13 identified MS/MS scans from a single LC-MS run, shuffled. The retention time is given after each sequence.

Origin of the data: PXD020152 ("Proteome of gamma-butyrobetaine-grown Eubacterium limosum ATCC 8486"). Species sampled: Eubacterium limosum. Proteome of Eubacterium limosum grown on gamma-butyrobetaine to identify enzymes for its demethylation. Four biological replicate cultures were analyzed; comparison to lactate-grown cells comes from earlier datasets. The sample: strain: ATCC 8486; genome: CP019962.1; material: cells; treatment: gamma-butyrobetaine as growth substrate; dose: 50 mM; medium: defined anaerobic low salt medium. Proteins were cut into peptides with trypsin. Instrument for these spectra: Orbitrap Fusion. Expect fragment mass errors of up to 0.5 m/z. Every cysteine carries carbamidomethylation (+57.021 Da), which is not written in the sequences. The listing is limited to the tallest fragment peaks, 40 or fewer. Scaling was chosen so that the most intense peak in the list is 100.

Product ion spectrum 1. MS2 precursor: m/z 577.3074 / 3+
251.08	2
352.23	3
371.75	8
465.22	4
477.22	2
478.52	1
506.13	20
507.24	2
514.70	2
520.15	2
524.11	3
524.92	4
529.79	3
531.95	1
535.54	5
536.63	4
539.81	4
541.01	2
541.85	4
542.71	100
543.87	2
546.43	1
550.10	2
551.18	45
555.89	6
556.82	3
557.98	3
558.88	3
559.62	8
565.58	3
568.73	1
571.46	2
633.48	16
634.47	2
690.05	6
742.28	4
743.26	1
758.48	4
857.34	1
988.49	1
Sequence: LTHLPVIVDPSHGCGK
Certainty: secure
Interpreted peaks: b3 at 352.23 | y7^2 at 371.75 | b4 at 465.22 | y14^3 at 506.13 | y10^2 at 535.54 | y15^3 at 539.81 | precursor-H2O^3 at 571.46 | y12^2 at 633.48 | y13^2 at 690.05 | y7 at 742.28 | y7 M+1 at 743.26 | y14^2 at 758.48 | y8 at 857.34 | b9 at 988.49
tR = 26.0 min

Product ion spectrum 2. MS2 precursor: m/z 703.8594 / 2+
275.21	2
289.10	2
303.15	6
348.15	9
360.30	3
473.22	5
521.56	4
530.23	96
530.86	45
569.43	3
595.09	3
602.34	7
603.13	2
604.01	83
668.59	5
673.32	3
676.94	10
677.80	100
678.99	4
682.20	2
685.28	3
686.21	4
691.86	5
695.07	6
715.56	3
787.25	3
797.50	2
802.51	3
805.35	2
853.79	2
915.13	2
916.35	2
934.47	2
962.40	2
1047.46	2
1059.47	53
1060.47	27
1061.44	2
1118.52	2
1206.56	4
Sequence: SLFPCSIELANR
Certainty: secure
Interpreted peaks: y2 at 289.10 | b3 at 348.15 | y3 at 360.30 | y4 at 473.22 | y9^2 at 530.23 | y5 at 602.34 | y10^2 at 604.01 | b7-H2O at 787.25 | y7 at 802.51 | b7 at 805.35 | b8-H2O at 916.35 | b8 at 934.47 | y8 at 962.40 | b9 at 1047.46 | y9 at 1059.47 | y9 M+1 at 1060.47 | b10 at 1118.52 | y10 at 1206.56
tR = 32.4 min

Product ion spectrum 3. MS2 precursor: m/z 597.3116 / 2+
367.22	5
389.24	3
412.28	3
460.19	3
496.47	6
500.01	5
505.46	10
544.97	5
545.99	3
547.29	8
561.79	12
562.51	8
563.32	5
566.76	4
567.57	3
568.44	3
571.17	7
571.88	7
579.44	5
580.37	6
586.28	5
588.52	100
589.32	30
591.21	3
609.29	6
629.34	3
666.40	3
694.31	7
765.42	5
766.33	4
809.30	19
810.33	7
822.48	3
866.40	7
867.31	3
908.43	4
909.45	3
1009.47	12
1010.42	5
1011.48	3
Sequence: IATVDFSAVDR
Certainty: secure
Interpreted peaks: b4-H2O at 367.22 | y3 at 389.24 | y4 at 460.19 | y9^2 at 505.46 | y5 at 547.29 | precursor-H2O^2 at 588.52 | b6-H2O at 629.34 | y6 at 694.31 | y7 at 809.30 | y7 M+1 at 810.33 | y8 at 908.43 | y8 M+1 at 909.45 | y9 at 1009.47 | y9 M+1 at 1010.42
tR = 28.7 min

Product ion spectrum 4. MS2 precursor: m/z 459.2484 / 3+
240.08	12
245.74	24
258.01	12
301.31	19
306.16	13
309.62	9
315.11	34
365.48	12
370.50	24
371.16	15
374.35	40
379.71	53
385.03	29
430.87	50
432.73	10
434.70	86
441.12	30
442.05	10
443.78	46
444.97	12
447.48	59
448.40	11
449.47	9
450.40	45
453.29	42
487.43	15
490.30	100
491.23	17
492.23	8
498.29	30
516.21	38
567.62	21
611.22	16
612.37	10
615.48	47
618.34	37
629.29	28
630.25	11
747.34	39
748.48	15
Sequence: EICLLEQPFVK
Certainty: secure
Interpreted peaks: y4^2 at 245.74 | b5-H2O^2 at 306.16 | y5^2 at 309.62 | b5^2 at 315.11 | y6^2 at 374.35 | b6^2 at 379.71 | b3-H2O at 385.03 | y7^2 at 430.87 | b7-H2O^2 at 434.70 | b7^2 at 443.78 | precursor-H2O^3 at 453.29 | y8^2 at 487.43 | y4 at 490.30 | y4 M+1 at 491.23 | b4 at 516.21 | y9^2 at 567.62 | b10^2 at 615.48 | y5 at 618.34 | b5 at 629.29 | b5 M+1 at 630.25 | y6 at 747.34 | y6 M+1 at 748.48
tR = 33.7 min

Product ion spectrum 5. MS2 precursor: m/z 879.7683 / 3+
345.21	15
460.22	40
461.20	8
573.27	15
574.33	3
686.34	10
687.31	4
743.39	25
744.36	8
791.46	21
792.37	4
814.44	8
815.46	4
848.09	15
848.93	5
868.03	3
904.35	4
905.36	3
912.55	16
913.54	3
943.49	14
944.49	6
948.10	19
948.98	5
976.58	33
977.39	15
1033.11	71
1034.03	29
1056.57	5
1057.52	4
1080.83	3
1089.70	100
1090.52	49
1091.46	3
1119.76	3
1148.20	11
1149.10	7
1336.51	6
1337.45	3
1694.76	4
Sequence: DAGVGFNAATGEFVNMIEAGIIDPTK
Certainty: secure
Interpreted peaks: y3 at 345.21 | y4 at 460.22 | y4 M+1 at 461.20 | y5 at 573.27 | y5 M+1 at 574.33 | y6 at 686.34 | y6 M+1 at 687.31 | y7 at 743.39 | y7 M+1 at 744.36 | b16^2 at 791.46 | y8 at 814.44 | y8 M+1 at 815.46 | b17^2 at 848.09 | b10 at 904.35 | b10 M+1 at 905.36 | b18^2 at 912.55 | y9 at 943.49 | y9 M+1 at 944.49 | b19^2 at 948.10 | b20^2 at 976.58 | b21^2 at 1033.11 | y10 at 1056.57 | y10 M+1 at 1057.52 | b22^2 at 1089.70 | y21^2 at 1119.76 | y22^2 at 1148.20 | b14 at 1336.51 | b14 M+1 at 1337.45 | b17 at 1694.76
tR = 42.9 min

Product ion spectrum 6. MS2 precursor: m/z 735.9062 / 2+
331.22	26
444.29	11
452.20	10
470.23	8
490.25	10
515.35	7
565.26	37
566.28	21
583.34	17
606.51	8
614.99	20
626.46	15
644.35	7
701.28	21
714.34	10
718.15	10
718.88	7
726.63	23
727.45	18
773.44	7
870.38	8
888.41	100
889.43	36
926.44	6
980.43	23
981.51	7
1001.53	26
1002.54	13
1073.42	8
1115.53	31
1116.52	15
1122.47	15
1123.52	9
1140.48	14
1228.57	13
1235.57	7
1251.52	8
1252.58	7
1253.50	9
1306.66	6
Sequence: ELLNIDEEAILAK
Certainty: secure
Interpreted peaks: y3 at 331.22 | y4 at 444.29 | b4-H2O at 452.20 | b4 at 470.23 | y5 at 515.35 | b5-H2O at 565.26 | b5 at 583.34 | y11^2 at 614.99 | y6 at 644.35 | y7 at 773.44 | y8-H2O at 870.38 | y8 at 888.41 | y8 M+1 at 889.43 | y9 at 1001.53 | y9 M+1 at 1002.54 | y10 at 1115.53 | y10 M+1 at 1116.52 | b10-H2O at 1122.47 | b10 at 1140.48 | y11 at 1228.57 | b11-H2O at 1235.57 | b11 at 1253.50 | b12-H2O at 1306.66
tR = 33.5 min

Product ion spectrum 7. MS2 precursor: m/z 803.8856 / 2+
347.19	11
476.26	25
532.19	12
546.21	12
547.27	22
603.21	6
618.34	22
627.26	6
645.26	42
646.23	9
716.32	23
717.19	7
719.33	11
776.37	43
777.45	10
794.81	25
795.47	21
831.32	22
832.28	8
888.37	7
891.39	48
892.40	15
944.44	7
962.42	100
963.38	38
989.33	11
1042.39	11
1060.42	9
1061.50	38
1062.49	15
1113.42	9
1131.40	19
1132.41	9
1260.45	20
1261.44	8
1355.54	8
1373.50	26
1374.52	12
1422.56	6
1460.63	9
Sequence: AIDDMVADGTAAEISK
Certainty: secure
Interpreted peaks: y3 at 347.19 | y4 at 476.26 | b5 at 546.21 | y5 at 547.27 | y6 at 618.34 | b6-H2O at 627.26 | b6 at 645.26 | b6 M+1 at 646.23 | b7 at 716.32 | b7 M+1 at 717.19 | y7 at 719.33 | y8 at 776.37 | y8 M+1 at 777.45 | precursor-H2O^2 at 794.81 | b8 at 831.32 | b8 M+1 at 832.28 | b9 at 888.37 | y9 at 891.39 | y9 M+1 at 892.40 | y10-H2O at 944.44 | y10 at 962.42 | y10 M+1 at 963.38 | b10 at 989.33 | b11-H2O at 1042.39 | b11 at 1060.42 | y11 at 1061.50 | y11 M+1 at 1062.49 | b12-H2O at 1113.42 | b12 at 1131.40 | b12 M+1 at 1132.41 | b13 at 1260.45 | b13 M+1 at 1261.44 | b14-H2O at 1355.54 | b14 at 1373.50 | b14 M+1 at 1374.52 | y14 at 1422.56 | b15 at 1460.63
tR = 28.9 min

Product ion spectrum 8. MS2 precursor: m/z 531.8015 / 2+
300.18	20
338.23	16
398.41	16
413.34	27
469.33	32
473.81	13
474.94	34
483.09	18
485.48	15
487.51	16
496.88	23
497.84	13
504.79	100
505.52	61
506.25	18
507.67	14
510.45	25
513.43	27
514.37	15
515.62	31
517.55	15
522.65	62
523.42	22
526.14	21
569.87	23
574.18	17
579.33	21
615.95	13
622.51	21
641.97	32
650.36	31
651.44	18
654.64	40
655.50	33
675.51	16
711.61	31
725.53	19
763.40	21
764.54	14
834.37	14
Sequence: DLAIAQLYR
Certainty: secure
Interpreted peaks: b3 at 300.18 | y2 at 338.23 | b4 at 413.34 | precursor-H2O^2 at 522.65 | y4 at 579.33 | y5 at 650.36 | b7 at 725.53 | y6 at 763.40 | y7 at 834.37
tR = 31.8 min

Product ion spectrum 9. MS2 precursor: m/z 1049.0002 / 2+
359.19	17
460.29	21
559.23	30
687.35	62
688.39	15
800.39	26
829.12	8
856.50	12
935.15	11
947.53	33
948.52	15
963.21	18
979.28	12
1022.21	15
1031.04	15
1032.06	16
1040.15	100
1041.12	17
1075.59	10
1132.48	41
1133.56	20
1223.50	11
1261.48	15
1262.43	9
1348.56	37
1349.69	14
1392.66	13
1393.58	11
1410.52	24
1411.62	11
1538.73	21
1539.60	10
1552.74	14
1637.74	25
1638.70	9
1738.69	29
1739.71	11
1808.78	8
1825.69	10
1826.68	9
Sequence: TAEENGFSEGQFIQVTSPR
Certainty: secure
Interpreted peaks: y3 at 359.19 | y4 at 460.29 | y5 at 559.23 | y6 at 687.35 | y6 M+1 at 688.39 | y7 at 800.39 | y8 at 947.53 | y8 M+1 at 948.52 | y17^2 at 963.21 | b10 at 1022.21 | precursor-H2O^2 at 1040.15 | y9 at 1075.59 | y10 at 1132.48 | y10 M+1 at 1133.56 | y11 at 1261.48 | y11 M+1 at 1262.43 | y12 at 1348.56 | y12 M+1 at 1349.69 | b13-H2O at 1392.66 | b13 at 1410.52 | b13 M+1 at 1411.62 | b14 at 1538.73 | b14 M+1 at 1539.60 | y14 at 1552.74 | b15 at 1637.74 | b15 M+1 at 1638.70 | b16 at 1738.69 | b16 M+1 at 1739.71 | b17-NH3 at 1808.78 | b17 at 1825.69 | b17 M+1 at 1826.68
tR = 30.8 min

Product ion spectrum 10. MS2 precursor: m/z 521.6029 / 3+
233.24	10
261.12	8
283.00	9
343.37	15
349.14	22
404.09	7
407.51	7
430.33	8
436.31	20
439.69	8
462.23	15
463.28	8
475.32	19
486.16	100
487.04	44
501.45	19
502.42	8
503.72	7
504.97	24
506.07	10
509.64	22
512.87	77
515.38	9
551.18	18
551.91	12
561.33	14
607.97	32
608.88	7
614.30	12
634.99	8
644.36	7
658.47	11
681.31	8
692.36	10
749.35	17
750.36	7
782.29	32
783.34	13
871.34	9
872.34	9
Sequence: ACATPIAEGMVITTK
Certainty: secure
Interpreted peaks: b7^2 at 343.37 | y3 at 349.14 | b4 at 404.09 | b8^2 at 407.51 | b9^2 at 436.31 | y8^2 at 439.69 | y4 at 462.23 | y9^2 at 475.32 | b11^2 at 551.18 | y5 at 561.33 | b12^2 at 607.97 | b6 at 614.30 | b13^2 at 658.47 | y6 at 692.36 | y7 at 749.35 | y7 M+1 at 750.36 | b9 at 871.34
tR = 29.3 min

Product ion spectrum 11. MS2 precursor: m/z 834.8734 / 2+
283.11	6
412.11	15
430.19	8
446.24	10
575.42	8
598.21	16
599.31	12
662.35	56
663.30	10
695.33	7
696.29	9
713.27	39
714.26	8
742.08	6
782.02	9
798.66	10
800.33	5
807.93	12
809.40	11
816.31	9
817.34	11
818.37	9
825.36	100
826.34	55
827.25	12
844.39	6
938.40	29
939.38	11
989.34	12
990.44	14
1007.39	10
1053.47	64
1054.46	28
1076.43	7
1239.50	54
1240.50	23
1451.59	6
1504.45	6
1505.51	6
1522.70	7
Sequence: EGNEWDIYSEDLAK
Certainty: secure
Interpreted peaks: b3-H2O at 283.11 | b4-H2O at 412.11 | b4 at 430.19 | y4 at 446.24 | y5 at 575.42 | b5-H2O at 598.21 | y6 at 662.35 | y6 M+1 at 663.30 | b6-H2O at 713.27 | y12^2 at 742.08 | a7 at 816.31 | y7 at 825.36 | b7 at 844.39 | y8 at 938.40 | y8 M+1 at 939.38 | b8-H2O at 989.34 | b8-NH3 at 990.44 | b8 at 1007.39 | y9 at 1053.47 | y9 M+1 at 1054.46 | b9-H2O at 1076.43 | y10 at 1239.50 | y10 M+1 at 1240.50 | b12 at 1451.59 | b13-H2O at 1504.45 | b13-NH3 at 1505.51
tR = 32.0 min

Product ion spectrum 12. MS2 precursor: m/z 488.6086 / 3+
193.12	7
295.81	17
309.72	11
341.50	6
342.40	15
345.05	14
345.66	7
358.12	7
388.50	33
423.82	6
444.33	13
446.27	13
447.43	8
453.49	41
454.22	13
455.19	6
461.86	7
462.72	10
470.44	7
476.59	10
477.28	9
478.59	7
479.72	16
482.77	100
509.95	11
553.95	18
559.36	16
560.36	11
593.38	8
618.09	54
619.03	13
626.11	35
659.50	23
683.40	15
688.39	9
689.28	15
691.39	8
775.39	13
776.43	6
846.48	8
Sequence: KTQPYASEISLVK
Certainty: secure
Interpreted peaks: b5^2 at 309.72 | b6^2 at 345.66 | b3 at 358.12 | y7^2 or b7^2 at 388.50 | y8^2 at 423.82 | b8-H2O^2 at 444.33 | y4 at 446.27 | b8^2 at 453.49 | precursor-H2O^3 at 482.77 | b9^2 at 509.95 | y10^2 at 553.95 | y5 at 559.36 | y11^2 at 618.09 | b12^2 or y12-H2O^2 at 659.50 | y6 at 688.39 | b6 at 689.28 | y7 at 775.39 | y8 at 846.48
tR = 26.4 min

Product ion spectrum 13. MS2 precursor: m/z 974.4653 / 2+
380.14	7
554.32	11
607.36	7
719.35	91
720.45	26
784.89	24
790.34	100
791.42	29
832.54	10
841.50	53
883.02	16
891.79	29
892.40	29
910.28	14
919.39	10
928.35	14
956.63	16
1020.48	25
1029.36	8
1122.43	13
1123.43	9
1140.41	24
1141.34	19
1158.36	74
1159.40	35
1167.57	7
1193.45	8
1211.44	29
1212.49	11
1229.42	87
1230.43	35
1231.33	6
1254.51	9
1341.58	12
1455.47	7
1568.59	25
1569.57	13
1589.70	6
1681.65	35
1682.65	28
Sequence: DATATFSSFTEAPEIITF
Certainty: secure
Interpreted peaks: y3 at 380.14 | b6 at 607.36 | y6 at 719.35 | y6 M+1 at 720.45 | y7 at 790.34 | y7 M+1 at 791.42 | b9-H2O at 910.28 | y8 at 919.39 | b9 at 928.35 | y9 at 1020.48 | b10 at 1029.36 | b11-H2O at 1140.41 | b11-H2O M+1 at 1141.34 | b11 at 1158.36 | b11 M+1 at 1159.40 | y10 at 1167.57 | b12-H2O at 1211.44 | b12-H2O M+1 at 1212.49 | b12 at 1229.42 | b12 M+1 at 1230.43 | y11 at 1254.51 | y12 at 1341.58 | b14 at 1455.47 | b15 at 1568.59 | b15 M+1 at 1569.57 | y14 at 1589.70 | b16 at 1681.65 | b16 M+1 at 1682.65
tR = 42.6 min